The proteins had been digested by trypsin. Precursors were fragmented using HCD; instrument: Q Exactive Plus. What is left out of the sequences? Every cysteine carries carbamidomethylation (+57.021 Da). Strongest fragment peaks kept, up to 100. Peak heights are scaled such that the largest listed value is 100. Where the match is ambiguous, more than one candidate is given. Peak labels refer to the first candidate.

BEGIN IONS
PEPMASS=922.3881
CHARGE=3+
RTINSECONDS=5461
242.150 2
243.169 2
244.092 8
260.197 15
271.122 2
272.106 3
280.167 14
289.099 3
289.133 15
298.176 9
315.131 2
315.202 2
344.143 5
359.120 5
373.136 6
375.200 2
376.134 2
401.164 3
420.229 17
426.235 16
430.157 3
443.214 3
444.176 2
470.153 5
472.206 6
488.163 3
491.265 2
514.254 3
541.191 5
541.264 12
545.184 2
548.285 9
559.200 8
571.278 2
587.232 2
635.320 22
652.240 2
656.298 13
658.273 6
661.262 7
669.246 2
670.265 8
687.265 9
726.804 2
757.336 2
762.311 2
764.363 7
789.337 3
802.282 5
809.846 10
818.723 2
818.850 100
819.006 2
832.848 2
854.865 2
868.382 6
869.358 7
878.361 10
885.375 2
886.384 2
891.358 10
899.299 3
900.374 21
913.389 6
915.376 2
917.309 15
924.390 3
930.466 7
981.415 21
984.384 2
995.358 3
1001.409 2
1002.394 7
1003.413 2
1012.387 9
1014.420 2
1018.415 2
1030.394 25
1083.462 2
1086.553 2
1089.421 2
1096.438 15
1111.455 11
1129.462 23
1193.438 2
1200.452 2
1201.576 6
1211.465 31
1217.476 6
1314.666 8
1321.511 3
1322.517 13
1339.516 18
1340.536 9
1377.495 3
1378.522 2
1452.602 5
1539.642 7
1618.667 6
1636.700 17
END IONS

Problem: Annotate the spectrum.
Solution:
818.85,y15 2+
1211.47,y11
1030.39,b10
1129.46,b11
635.32,y6
981.42,y9
1339.52,y12
420.23,y3
1636.70,y15
426.24,int PSIQ
260.20,y2
1096.44,y10
289.13,int CK
917.31,b9
280.17,int PSI-H2O
1322.52,y12-NH3
541.26,int PSIQD
1111.46,b11-H2O
809.85,y15-H2O 2+
1012.39,b10-H2O
687.27,b7
548.29,y5
298.18,int PSI
670.27,y12 2+
559.20,b6
244.09,b3
764.36,y7
1002.39,a10
661.26,y12-H2O 2+
1539.64,y14
472.21,int QDDL
1618.67,y15-H2O
868.38,y16 2+
373.14,b4
541.19,b6-H2O
359.12,int QDD
344.14,int DDL
802.28,b8
470.15,b5-H2O
1452.60,y13
488.16,b5
443.21,int DDLV
1321.51,y12-H2O
924.39,y8
430.16,int DAQD
899.30,b9-H2O
491.27,y4
669.25,b7-H2O
444.18,int EDAQ
315.13,int DAQ
243.17,y2-NH3
242.15,int IQ
726.80,y13 2+
1193.44,y11-H2O

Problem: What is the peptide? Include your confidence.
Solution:
1. DGAEDAQDDLVPSIQDDGCESGACKI: 99%